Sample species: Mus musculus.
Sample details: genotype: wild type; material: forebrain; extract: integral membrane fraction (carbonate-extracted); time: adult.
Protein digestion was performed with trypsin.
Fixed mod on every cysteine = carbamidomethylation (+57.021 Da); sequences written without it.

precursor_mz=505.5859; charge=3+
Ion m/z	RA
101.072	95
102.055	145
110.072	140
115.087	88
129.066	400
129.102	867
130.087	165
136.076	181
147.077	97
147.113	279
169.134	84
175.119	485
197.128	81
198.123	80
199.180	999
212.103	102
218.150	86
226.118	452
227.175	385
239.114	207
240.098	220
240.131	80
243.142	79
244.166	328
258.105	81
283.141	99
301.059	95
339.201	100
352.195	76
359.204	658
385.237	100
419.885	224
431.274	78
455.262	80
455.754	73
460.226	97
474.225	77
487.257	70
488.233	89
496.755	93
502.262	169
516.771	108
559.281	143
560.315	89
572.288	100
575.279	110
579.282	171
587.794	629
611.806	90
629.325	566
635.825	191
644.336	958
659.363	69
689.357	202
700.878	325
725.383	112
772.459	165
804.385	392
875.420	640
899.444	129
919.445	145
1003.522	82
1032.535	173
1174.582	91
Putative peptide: EQPQLSEKTDPSR (0.99)
Modified residues: none
Precursor error: -0.9 ppm
Intensity explained: 26%
Backbone bonds with an ion: 8 of 12
From protein: G protein-regulated inducer of neurite outgrowth 1 (Gprin1, Q3UNH4)
Position in protein: 588-600
Organism: Mus musculus
Precursor neutral mass: 1513.736 Da
Residues the ladder does not order: E1-Q2, P3-Q4, S6-E7, P11-S12
Annotation:
- 175.119: y1
- 359.204: y3
- 474.225: y4
- 575.279: y5
- 352.195: y6 2+
- 919.445: y8
- 460.226: y8 2+
- 1032.535: y9
- 516.771: y9 2+
- 629.325: y11 2+
- 419.885: y11 3+
- 258.105: b2
- 572.288: y10-NH3 2+
- 240.098: b2-H2O
- 579.282: b5-NH3
- 102.055: a1
- 339.201: PQL internal
- 101.072: imm Q